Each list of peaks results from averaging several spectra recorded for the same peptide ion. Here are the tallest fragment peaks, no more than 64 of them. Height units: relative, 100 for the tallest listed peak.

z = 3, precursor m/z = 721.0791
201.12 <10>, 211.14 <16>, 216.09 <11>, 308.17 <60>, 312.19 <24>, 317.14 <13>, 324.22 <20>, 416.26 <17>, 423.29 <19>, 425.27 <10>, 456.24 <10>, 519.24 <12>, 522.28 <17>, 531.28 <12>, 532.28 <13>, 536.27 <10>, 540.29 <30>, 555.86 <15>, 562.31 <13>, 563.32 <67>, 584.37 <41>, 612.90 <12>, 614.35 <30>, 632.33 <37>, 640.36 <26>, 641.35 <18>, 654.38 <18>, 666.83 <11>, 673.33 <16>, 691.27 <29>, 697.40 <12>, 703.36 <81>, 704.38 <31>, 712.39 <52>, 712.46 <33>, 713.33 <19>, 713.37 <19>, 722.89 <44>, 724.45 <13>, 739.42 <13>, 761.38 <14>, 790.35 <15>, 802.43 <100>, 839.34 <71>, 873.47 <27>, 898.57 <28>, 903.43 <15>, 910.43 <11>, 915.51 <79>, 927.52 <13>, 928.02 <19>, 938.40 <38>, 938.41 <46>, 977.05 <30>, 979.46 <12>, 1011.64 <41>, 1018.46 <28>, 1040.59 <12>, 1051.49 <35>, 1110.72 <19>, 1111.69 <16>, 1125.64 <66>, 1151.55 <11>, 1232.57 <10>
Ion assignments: 584.37 y5 | 712.46 y6 | 898.57 y8 | 1011.64 y9 | 1110.72 y10 | 555.86 y10²⁺ | 927.52 y17²⁺ | 977.05 y18²⁺ | 308.17 b3 | 839.34 b8 | 938.41 b9 | 1051.49 b10 | 632.33 b12²⁺ | 666.83 b13-H2O²⁺ | 910.43 a9 | 928.02 y17²⁺ iso1
Shortlist:
#1 AHVVDDSDVIVISVKPQIVK, 0.99
Molecular formula: C97H165N25O30; Intensity explained: 30%; Bonds covered: 9 of 19; Residues the ladder does not order: A1-H2, V4-D8, S13-V14, P16-K20

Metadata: Source species: Zea mays. Fragmented by CID.